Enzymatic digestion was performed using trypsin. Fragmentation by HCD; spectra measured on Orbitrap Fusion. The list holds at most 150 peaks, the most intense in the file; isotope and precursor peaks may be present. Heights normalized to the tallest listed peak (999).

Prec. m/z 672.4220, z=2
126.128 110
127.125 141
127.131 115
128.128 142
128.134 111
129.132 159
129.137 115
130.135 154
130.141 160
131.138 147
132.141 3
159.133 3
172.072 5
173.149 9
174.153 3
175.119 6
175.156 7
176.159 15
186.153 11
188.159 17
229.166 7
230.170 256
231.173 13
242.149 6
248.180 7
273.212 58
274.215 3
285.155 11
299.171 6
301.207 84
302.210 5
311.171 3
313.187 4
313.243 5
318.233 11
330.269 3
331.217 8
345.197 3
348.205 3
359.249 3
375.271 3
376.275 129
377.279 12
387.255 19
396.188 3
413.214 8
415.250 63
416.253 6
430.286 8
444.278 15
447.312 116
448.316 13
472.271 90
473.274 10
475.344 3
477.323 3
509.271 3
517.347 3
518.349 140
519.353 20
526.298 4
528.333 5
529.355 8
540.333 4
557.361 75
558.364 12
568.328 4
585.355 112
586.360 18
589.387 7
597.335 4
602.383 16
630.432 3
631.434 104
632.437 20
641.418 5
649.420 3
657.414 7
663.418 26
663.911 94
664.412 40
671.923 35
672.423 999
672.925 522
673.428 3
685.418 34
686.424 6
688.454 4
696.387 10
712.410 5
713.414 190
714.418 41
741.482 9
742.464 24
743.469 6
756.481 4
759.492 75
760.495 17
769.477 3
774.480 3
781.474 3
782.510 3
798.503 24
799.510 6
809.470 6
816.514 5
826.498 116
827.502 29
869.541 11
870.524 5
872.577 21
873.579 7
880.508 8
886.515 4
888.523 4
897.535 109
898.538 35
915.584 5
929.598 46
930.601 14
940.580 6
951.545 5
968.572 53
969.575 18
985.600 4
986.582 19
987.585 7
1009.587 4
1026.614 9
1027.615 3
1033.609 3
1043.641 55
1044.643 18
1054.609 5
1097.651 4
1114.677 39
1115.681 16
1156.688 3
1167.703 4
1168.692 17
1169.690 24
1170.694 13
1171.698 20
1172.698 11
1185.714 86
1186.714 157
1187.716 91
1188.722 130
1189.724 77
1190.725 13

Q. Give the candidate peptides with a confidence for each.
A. (+229.16)-ANGLQLAAK(+229.16) 0.99

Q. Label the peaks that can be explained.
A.
precursor++	672.423
precursor++ M+1	672.925
whole tag	230.170
b5	713.414
reporter ion	130.141
reporter ion	129.132
reporter ion	130.135
reporter ion	131.138
reporter ion	128.128
reporter ion	127.125
y3	518.349
y1	376.275
y2	447.312
b6	826.498
reporter ion	129.137
reporter ion	127.131
b4	585.355
reporter ion	128.134
reporter ion	126.128
b7	897.535
y4	631.434
precursor-NH3++	663.911
b3	472.271
b1	301.207
a4	557.361
y5	759.492
b2	415.250
a1	273.212
y8	1043.641
b8	968.572
y7	929.598
b5 M+1	714.418
precursor-NH3++ M+1	664.412
b7 M+1	898.538
a5	685.418
b6 M+1	827.502
precursor-H2O++	663.418
a6	798.503
y5-NH3	742.464
y6	872.577
y4 M+1	632.437
y3 M+1	519.353
a2	387.255
b8 M+1	969.575
y8 M+1	1044.643
b4 M+1	586.360
y5 M+1	760.495
a3	444.278
y7 M+1	930.601
y2 M+1	448.316
whole tag M+1	231.173
a4 M+1	558.364
y1 M+1	377.279
int NGL	285.155
a7	869.541
b5-NH3	696.387
b3 M+1	473.274
y8-NH3	1026.614
y2-NH3	430.286
int NGLQ	413.214
b7-NH3	880.508
y6 M+1	873.579
b6-NH3	809.470
int LQ	242.149
y5-NH3 M+1	743.469
b2 M+1	416.253
int GLQ	299.171
a5 M+1	686.424
a6 M+1	799.510
a8	940.580
b8-NH3	951.545
b1 M+1	302.210
int NG	172.072
int QLA	313.187
b4-NH3	568.328
reporter ion M+1	132.141
a1 M+1	274.215
precursor++ M+2	673.428
y1-NH3	359.249
y8-NH3 M+1	1027.615
Likely co-fragmented peptide: (+229.16)-TVVQVNVK(+229.16)/2 at m/z 672.93, with y2 475.344, b3 529.355, y3 589.387, b4 657.414, y4 688.454, b5 756.481, y5 816.514, b6 870.524, y6 915.584